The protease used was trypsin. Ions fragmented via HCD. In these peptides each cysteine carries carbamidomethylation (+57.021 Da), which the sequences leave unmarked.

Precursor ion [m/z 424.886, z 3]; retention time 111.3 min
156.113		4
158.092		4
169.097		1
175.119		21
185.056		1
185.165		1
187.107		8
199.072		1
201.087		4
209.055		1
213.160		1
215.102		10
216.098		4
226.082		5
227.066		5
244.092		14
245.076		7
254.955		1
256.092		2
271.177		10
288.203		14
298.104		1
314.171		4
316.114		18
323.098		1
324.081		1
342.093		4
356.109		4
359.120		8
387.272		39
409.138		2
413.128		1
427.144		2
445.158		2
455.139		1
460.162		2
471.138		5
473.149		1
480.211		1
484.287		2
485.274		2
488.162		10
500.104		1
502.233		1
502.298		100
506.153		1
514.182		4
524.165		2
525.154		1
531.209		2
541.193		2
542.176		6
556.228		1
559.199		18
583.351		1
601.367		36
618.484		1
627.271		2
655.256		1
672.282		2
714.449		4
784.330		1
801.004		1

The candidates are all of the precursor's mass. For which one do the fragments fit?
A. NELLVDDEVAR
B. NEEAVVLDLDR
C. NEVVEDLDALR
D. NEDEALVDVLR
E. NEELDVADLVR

Option D. b and y ions matched in the spectrum: 2 for A, 2 for B, 3 for C, 11 for D and 4 for E.

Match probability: 0.99
Annotated peaks: y1-NH3 at 158.092 | y1 at 175.119 | int LV-CO at 185.165 | int VD-CO at 187.107 | int EA at 201.087 | int LV at 213.160 | int VD at 215.102 | a2 at 216.098 | b2-H2O at 226.082 | b2-NH3 at 227.066 | b2 at 244.092 | int ED at 245.076 | y2-NH3 at 271.177 | y2 at 288.203 | int DEA-H2O at 298.104 | int EAL at 314.171 | int DEA at 316.114 | b3-NH3 at 342.093 | b3 at 359.120 | y3 at 387.272 | int EDEA at 445.158 | b4-NH3 at 471.138 | y4-H2O at 484.287 | y4-NH3 at 485.274 | b4 at 488.162 | y4 at 502.298 | b5-H2O at 541.193 | b5-NH3 at 542.176 | b5 at 559.199 | y5-H2O at 583.351 | y5 at 601.367 | b6-NH3 at 655.256 | b6 at 672.282 | y6 at 714.449